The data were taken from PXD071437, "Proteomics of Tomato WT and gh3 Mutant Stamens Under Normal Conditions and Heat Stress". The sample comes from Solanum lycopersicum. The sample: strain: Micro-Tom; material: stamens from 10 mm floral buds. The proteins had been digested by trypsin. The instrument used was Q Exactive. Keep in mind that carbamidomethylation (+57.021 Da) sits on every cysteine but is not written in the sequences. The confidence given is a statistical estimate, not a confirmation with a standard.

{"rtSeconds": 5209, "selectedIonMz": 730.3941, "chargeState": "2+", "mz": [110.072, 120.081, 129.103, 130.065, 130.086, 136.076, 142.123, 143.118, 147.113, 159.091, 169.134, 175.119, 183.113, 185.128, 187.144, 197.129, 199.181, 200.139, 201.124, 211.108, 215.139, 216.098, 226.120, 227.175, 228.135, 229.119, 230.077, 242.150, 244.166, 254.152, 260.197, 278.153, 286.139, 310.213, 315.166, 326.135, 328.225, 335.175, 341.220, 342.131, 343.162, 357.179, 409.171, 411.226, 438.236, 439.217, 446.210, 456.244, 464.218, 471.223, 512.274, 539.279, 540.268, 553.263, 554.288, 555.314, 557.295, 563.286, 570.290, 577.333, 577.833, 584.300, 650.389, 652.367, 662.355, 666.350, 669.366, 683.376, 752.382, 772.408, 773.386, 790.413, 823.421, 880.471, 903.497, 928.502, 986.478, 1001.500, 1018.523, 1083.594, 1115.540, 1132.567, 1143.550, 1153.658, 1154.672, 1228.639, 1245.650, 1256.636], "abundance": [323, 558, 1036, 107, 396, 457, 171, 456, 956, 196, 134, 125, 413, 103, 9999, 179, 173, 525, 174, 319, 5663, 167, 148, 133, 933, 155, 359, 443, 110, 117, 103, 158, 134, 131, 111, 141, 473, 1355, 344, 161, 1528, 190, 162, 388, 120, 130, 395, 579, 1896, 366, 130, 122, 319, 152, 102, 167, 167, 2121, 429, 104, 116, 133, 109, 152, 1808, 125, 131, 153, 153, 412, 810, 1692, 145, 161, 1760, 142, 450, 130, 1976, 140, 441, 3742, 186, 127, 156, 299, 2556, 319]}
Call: TLLNDLQVVEGMK (0.99)
Error: -1.1 ppm
Share of listed intensity explained: 84%
Backbone bonds with an ion: 11 of 12
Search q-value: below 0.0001
From protein: Chaperonin CPN60-2, mitochondrial (LOC101263320, A0A3Q7HGC8)
Position in protein: 213-225
Precursor neutral mass: 1458.774 Da
Residues whose order the peaks leave open: T1-L2
What each peak is:
147.11 → y1 +K
278.15 → y2 +M
335.18 → y3 +G
464.22 → y4 +E
563.29 → y5 +V
662.36 → y6 +V
790.41 → y7 +Q
903.50 → y8 +L
1018.52 → y9 +D
1132.57 → y10 +N
1245.65 → y11 +L
215.14 → b2 +TL
328.23 → b3 +L
557.30 → b5 +ND
129.10 → y1-H2O
130.09 → y1-NH3
446.21 → y4-H2O
772.41 → y7-H2O
773.39 → y7-NH3
1001.50 → y9-NH3
1115.54 → y10-NH3
197.13 → b2-H2O
310.21 → b3-H2O
539.28 → b5-H2O
540.27 → b5-NH3
652.37 → b6-H2O
880.47 → b8-NH3
187.14 → a2
199.18 → internal-LL-CO
200.14 → internal-LN-CO
201.12 → internal-DL-CO
227.18 → internal-LL
228.14 → internal-LN
229.12 → internal-DL
230.08 → internal-ND
242.15 → internal-LQ
286.14 → internal-VEG
341.22 → internal-LLN
343.16 → internal-LND
357.18 → internal-DLQ
456.24 → internal-LLND
471.22 → internal-NDLQ